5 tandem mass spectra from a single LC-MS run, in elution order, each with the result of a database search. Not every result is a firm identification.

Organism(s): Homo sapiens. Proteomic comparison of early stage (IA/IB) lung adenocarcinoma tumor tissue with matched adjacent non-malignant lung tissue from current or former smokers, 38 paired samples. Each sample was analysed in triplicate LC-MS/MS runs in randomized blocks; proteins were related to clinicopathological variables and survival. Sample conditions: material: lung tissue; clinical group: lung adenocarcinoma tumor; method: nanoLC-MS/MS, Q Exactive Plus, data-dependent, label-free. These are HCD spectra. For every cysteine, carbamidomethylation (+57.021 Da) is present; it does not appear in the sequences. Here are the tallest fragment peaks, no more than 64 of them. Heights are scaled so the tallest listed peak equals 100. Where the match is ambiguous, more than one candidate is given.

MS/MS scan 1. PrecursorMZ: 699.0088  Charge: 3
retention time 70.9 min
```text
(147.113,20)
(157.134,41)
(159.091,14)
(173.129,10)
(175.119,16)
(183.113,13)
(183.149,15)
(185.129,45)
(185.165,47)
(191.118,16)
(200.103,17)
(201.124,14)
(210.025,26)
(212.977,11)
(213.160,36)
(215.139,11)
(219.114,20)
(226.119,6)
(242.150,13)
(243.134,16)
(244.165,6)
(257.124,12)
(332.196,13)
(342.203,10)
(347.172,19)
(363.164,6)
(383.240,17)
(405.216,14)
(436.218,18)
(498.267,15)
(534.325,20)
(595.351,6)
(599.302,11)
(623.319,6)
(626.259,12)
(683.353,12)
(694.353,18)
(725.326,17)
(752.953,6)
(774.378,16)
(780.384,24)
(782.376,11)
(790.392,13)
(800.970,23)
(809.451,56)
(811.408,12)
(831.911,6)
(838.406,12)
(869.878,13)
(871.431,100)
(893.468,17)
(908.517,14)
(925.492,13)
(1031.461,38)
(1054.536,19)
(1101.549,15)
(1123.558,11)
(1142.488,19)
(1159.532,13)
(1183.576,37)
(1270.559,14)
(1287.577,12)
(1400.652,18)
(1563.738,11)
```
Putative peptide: IAFAQYLQQCPFEDHVK picked at isotope +1 (prob. 0.90)
Chemical formula: C96H140N24O27S; Calculated monoisotopic mass: 2093.0040 Da
Peak annotations: y(1) (147.113), y(3) (383.240), y(4) (498.267), y(6) (774.378), y(7) (871.431), y(7)²⁺ (436.218), y(8) (1031.461), y(9) (1159.532), y(10) (1287.577), y(11) (1400.652), y(12) (1563.738), y(12)²⁺ (782.376), b(2) (185.129), b(3) (332.196), b(6) (694.353), y(9)-NH3 (1142.488), y(10)-NH3 (1270.559), a(2) (157.134), internal FAQ (347.172), internal AQY (363.164), internal QYL (405.216), internal PFEDH (626.259), internal PFEDHV (725.326)

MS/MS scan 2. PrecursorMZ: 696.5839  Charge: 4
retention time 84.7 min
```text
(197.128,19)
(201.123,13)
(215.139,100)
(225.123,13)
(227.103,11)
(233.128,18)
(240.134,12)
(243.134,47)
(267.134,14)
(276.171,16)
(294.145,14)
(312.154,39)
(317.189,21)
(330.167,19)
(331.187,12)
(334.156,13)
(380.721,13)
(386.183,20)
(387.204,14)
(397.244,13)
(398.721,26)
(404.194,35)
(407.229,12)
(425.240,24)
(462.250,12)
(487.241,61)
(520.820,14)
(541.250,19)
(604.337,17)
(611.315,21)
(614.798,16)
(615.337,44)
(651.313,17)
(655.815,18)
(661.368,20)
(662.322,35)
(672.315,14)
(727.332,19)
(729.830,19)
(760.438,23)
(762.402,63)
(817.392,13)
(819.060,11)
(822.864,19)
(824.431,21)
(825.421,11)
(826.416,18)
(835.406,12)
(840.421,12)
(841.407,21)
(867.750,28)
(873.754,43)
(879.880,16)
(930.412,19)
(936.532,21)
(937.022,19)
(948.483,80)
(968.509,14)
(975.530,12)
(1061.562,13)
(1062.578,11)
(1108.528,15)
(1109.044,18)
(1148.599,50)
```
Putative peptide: YPIEHGIITNWDDMEKIWHHTF picked at isotope +1 (prob. 0.90)
Chemical formula: C130H180N32O35S; Calculated monoisotopic mass: 2781.3010 Da
Peak annotations: y(2) (267.134), y(3) (404.194), y(4) (541.250), y(5) (727.332), y(6) (840.421), y(7) (968.509), y(9)²⁺ (614.798), y(10)²⁺ (672.315), y(11)²⁺ (729.830), y(12)²⁺ (822.864), y(13)²⁺ (879.880), y(14)²⁺ (930.412), y(20)³⁺ (841.407), y(21)³⁺ (873.754), b(8)²⁺ (462.250), y(3)-H2O (386.183), a(2) (233.128)

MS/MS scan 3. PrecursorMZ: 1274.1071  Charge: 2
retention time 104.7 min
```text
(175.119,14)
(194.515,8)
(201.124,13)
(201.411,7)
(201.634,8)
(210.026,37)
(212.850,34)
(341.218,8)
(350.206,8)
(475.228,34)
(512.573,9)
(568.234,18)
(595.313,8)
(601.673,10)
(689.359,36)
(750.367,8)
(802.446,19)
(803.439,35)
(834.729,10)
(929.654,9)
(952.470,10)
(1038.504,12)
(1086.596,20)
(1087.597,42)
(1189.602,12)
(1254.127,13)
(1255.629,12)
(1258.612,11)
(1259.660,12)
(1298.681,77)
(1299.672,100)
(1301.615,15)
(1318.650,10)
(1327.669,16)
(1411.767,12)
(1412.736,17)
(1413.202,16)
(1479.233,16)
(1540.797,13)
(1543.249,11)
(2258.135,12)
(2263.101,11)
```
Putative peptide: (+42.01)-ASSSPERSYELPDGQVITIGNER (prob. 0.90)
Chemical formula: C107H171N31O41; Calculated monoisotopic mass: 2546.2249 Da
Peak annotations: y(1) (175.119), y(4) (475.228), y(6) (689.359), y(7) (802.446), y(10) (1086.596), y(12) (1298.681), y(13) (1411.767), y(14) (1540.797), y(18)²⁺ (1038.504), internal QVI (341.218)

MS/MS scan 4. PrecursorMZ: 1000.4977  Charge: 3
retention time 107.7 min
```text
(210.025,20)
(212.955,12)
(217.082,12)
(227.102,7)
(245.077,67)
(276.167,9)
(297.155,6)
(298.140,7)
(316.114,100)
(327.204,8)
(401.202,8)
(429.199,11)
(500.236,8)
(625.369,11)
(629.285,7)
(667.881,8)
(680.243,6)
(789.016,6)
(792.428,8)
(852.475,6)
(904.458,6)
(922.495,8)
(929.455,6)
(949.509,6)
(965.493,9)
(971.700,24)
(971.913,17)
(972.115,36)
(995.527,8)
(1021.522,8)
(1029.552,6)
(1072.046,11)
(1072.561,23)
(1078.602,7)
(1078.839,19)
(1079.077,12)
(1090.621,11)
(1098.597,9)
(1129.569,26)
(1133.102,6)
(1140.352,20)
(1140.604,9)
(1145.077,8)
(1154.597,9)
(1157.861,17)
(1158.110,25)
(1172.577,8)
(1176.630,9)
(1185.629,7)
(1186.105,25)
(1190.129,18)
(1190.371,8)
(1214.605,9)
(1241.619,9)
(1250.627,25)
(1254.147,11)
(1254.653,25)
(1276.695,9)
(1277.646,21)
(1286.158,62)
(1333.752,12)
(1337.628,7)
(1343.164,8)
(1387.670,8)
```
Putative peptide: DEAIAELDTLSEESYKDSTLIM(+15.99)QLLR (prob. 0.90)
Chemical formula: C128H211N31O49S; Calculated monoisotopic mass: 2998.4693 Da
Peak annotations: y(9) (1090.621), y(11) (1333.752), y(13)²⁺ (792.428), y(17)²⁺ (1021.522), y(18)²⁺ (1072.046), y(19)²⁺ (1129.569), y(20)²⁺ (1186.105), y(21)²⁺ (1250.627), y(22)²⁺ (1286.158), b(2) (245.077), b(3) (316.114), b(4) (429.199), b(5) (500.236), b(6) (629.285), y(21)-H2O²⁺ (1241.619), y(22)-CH4SO²⁺ (1254.147), y(22)-NH3²⁺ (1277.646), a(2) (217.082), a(4) (401.202), y(22)-CH4SO²⁺+i (1254.653)

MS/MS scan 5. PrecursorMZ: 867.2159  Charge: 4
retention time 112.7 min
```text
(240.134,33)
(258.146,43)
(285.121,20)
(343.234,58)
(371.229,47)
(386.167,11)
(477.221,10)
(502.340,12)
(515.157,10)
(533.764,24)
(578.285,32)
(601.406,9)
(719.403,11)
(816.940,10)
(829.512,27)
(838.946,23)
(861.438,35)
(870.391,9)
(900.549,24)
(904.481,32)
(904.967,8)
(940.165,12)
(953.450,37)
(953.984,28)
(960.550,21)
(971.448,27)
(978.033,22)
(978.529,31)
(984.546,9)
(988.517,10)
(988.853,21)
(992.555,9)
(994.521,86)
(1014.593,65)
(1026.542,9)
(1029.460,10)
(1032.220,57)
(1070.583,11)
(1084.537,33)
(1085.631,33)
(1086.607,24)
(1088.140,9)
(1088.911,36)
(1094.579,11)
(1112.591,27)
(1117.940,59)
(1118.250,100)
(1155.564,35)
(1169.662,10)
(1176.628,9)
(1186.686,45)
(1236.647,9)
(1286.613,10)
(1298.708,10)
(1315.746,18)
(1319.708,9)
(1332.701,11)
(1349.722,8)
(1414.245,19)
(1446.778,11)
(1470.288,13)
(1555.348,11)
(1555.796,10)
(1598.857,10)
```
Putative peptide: ISGLIYEETRGVLKVFLENVIRDAVTYTEH picked at isotope +1 (prob. 0.60) / ISGLIYEETRGVLKVFLEN(+0.98)VIRDAVTYTEH (prob. 0.25)
The extra dalton could be deamidation or an isotope peak.
Peak annotations (first sequence): y(2) (285.121), y(3) (386.167), y(24)³⁺ (940.165), y(25)³⁺ (994.521), y(26)³⁺ (1032.220), y(28)³⁺ (1088.911), y(28)⁴⁺ (816.940), y(29)³⁺ (1117.940), b(3) (258.146), b(4) (371.229), b(3)-H2O (240.134), b(9)-H2O (988.517), a(4) (343.234)